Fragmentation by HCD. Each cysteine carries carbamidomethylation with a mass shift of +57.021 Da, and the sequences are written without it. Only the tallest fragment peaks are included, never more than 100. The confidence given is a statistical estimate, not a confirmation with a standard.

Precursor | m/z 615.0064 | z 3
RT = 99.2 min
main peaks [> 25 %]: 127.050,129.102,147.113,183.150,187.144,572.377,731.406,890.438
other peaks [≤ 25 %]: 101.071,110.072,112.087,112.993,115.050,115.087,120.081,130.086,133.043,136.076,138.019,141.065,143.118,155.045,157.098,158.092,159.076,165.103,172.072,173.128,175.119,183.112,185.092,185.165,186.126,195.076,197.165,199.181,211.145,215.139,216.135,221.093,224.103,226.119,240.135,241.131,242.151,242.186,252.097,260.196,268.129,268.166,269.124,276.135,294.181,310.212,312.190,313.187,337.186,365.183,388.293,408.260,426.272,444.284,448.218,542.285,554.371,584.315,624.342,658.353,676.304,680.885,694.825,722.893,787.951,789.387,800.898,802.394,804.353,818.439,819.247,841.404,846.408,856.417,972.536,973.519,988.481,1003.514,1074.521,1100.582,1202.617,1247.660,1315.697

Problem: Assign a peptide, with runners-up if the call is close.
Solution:
1) GNPITIFQERDPSKIK (99%)

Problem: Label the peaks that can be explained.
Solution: 147.11 is y1, 260.20 is y2, 388.29 is y3, 572.38 is y5, 624.34 is y10²⁺, 680.89 is y11²⁺, 731.41 is y12²⁺, 787.95 is y13²⁺, 172.07 is b2, 269.12 is b3, 129.10 is y1-H2O, 130.09 is y1-NH3, 242.19 is y2-H2O, 554.37 is y5-H2O, 722.89 is y12-NH3²⁺, 155.05 is b2-NH3, 252.10 is b3-NH3, 365.18 is b4-NH3, 241.13 is a3, 294.18 is internal PIT-H2O, 312.19 is internal PIT, 313.19 is internal PSK, 426.27 is internal PSKI, 101.07 is immonium Q, 112.09 is immonium R-NH3, 120.08 is immonium F

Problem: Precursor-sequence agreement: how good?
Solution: Calc. m/z 615.0073, error -1.4 ppm.

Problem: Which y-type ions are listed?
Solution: y1, y2, y3, y5, y10, y11, y12 and y13.

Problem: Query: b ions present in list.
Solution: b2 and b3.